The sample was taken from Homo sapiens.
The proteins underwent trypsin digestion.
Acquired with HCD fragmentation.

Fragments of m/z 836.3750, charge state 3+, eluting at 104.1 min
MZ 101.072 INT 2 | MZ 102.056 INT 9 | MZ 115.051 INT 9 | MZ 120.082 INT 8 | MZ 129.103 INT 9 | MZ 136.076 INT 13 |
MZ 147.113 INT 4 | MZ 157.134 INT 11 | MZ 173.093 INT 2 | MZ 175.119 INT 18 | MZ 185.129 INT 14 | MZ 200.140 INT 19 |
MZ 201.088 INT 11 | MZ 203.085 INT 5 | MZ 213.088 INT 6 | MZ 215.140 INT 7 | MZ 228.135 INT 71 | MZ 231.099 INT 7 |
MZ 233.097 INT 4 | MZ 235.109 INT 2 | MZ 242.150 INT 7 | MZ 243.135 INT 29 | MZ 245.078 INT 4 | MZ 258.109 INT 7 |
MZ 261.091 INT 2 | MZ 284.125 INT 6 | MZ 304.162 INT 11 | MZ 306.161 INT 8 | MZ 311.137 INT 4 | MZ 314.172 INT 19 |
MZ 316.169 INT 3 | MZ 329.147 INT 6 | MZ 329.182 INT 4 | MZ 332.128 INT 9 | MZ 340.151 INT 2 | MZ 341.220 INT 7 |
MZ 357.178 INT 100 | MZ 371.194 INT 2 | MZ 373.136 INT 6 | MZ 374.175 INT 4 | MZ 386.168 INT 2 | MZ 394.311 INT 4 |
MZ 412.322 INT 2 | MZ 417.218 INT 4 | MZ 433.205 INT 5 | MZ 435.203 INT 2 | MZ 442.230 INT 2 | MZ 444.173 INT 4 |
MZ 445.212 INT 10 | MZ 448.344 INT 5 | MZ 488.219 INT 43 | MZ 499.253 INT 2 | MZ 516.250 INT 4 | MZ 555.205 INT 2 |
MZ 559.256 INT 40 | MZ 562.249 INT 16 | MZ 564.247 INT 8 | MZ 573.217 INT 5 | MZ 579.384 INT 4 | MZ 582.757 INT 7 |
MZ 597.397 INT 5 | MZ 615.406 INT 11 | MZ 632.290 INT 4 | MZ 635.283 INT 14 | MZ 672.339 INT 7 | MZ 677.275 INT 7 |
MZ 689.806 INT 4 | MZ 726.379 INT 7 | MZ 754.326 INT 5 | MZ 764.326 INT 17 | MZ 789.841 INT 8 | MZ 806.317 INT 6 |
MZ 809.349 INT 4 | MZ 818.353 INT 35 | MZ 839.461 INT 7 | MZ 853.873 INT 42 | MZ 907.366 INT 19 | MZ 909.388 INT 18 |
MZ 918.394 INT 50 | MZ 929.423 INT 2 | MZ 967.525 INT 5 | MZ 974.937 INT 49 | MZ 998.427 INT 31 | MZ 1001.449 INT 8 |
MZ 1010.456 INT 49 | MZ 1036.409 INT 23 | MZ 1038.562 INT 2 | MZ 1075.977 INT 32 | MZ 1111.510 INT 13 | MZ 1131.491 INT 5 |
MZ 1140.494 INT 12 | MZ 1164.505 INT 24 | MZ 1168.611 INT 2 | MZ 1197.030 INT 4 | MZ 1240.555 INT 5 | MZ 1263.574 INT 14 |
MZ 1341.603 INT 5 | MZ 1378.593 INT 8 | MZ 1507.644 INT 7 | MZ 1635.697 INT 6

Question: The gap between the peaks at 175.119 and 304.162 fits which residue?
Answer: With a residue mass of 129.043, glutamate (E) matches the gap of 129.043.

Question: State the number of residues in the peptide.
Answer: Peptide length = 22 residues.

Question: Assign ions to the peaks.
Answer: {"175.119": "y1", "304.162": "y2", "433.205": "y3", "562.249": "y4", "677.275": "y5", "806.317": "y6", "907.366": "y7", "1036.409": "y8", "1164.505": "y9", "582.757": "y9^2+", "1263.574": "y10", "632.290": "y10^2+", "1378.593": "y11", "689.806": "y11^2+", "1507.644": "y12", "754.326": "y12^2+", "789.841": "y13^2+", "1635.697": "y14", "818.353": "y14^2+", "853.873": "y15^2+", "918.394": "y16^2+", "974.937": "y17^2+", "1010.456": "y18^2+", "1075.977": "y19^2+", "1140.494": "y20^2+", "1197.030": "y21^2+", "115.051": "b1", "228.135": "b2", "357.178": "b3", "488.219": "b4", "559.256": "b5", "672.339": "b6", "809.349": "y14-H2O^2+", "909.388": "y16-H2O^2+", "1001.449": "y18-H2O^2+", "1131.491": "y20-H2O^2+", "1111.510": "b11-H2O", "200.140": "a2", "329.182": "a3", "157.134": "internal AI-CO", "173.093": "internal EA-CO", "185.129": "internal AI", "201.088": "internal EA", "203.085": "internal MA", "213.088": "internal ET-H2O", "215.140": "internal LE-CO", "231.099": "internal ET", "233.097": "internal EM-CO", "243.135": "internal LE", "245.078": "internal ED", "258.109": "internal EAG", "261.091": "internal EM", "314.172": "internal AIE", "316.169": "internal MAI", "329.147": "internal EAGA", "332.128": "internal EMA", "371.194": "internal IEAG", "373.136": "internal GAED", "374.175": "internal LEM", "445.212": "internal LEMA", "102.056": "Imm-E"}

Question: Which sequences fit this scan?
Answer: [Carbamyl]-ALEMAIEAGAEDVKETEDEEER
Assignment confidence: 99%